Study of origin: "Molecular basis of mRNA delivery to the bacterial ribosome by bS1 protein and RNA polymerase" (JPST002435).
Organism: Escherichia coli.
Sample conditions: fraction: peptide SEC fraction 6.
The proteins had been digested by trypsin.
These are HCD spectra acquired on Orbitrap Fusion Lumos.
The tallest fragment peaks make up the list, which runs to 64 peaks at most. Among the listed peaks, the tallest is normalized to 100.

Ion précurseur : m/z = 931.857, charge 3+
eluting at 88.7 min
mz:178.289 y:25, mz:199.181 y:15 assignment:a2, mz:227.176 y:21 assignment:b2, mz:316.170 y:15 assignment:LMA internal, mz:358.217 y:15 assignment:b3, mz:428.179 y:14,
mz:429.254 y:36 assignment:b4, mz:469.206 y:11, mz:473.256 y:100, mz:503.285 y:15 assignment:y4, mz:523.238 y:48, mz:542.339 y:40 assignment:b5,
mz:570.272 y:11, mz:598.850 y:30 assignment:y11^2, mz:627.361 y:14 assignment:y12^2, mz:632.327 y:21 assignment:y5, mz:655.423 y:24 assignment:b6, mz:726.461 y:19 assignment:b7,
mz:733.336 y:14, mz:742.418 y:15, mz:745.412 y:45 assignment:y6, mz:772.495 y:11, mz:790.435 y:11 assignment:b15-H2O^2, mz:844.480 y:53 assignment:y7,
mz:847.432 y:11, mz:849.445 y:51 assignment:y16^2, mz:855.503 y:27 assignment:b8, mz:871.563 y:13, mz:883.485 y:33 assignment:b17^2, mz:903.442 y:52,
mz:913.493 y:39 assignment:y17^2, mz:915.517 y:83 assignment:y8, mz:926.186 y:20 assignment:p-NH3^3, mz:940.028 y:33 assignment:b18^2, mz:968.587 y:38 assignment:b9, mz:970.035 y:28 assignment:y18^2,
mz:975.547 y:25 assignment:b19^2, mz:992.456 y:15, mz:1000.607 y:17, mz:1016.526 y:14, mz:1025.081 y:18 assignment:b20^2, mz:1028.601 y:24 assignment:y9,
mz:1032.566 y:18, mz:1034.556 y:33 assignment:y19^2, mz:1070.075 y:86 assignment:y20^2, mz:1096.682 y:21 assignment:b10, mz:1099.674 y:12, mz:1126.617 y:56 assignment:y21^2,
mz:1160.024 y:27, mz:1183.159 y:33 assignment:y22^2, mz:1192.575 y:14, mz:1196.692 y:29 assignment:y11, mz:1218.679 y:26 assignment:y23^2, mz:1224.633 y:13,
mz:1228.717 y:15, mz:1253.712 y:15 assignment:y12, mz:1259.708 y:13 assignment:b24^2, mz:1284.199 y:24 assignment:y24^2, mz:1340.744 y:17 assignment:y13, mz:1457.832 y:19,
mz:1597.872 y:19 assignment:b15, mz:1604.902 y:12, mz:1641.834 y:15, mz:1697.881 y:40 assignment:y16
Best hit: LLMALIAELKPEMSGPALAVIENLEK
Probability correct: 99%
Elemental formula: C126H217N29O37S2; Explained intensity: 70%; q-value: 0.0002; Order not shown by the fragments: P11-M13, P16-A17, N23-L24, E25-K26
Probably mixed in: ALM(ox)MSTNNILSPANGEPIIVPSQDVVLGLYYMTR (4+, m/z 931.73): y4 570.27, y5 733.34, y7 903.44, b9 992.46, y8 1016.53, b11 1192.58, y14 1641.83